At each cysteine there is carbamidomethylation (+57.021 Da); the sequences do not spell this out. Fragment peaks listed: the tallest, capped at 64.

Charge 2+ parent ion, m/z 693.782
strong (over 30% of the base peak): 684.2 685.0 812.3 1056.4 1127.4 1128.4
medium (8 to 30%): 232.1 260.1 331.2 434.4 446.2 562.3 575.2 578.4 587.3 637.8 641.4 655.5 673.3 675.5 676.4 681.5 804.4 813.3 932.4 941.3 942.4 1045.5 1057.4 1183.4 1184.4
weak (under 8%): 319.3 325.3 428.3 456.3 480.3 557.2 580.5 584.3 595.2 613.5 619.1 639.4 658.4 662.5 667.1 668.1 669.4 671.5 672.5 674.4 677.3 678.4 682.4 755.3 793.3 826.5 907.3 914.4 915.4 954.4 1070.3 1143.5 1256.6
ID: CVADEGCDYIGK
Confidence: 90%
PTMs: only the fixed ones | Molecular formula: C56H87N15O22S2 | Explained intensity: 56% | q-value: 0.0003 | Precursor neutral mass: 1385.549 Da | Order not fixed by the main ion series: C1-V2, G11-K12
Peak identities: a2+ at 232.1 | b2+ at 260.1 | b3+ at 331.2 | b4-H2O+ at 428.3 | b4+ at 446.2 | y4+ at 480.3 | b5-H2O+ at 557.2 | b5+ at 575.2 | y5+ at 595.2 | p-H2O++ at 685.0 | y6+ at 755.3 | y7+ at 812.3 | y7+ isotope at 813.3 | b8+ at 907.3 | y8+ at 941.3 | y8+ isotope at 942.4 | y9+ at 1056.4 | y9+ isotope at 1057.4 | b9+ at 1070.3 | y10+ at 1127.4 | y10+ isotope at 1128.4 | b10+ at 1183.4 | b10+ isotope at 1184.4

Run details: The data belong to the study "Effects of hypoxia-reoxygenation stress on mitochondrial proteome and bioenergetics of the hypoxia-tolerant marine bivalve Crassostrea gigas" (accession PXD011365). The analysed material came from Magallana gigas. The sample was digested using trypsin. The fragments were produced by CID. Fragments were measured at unit resolution, so match them within 0.5 m/z.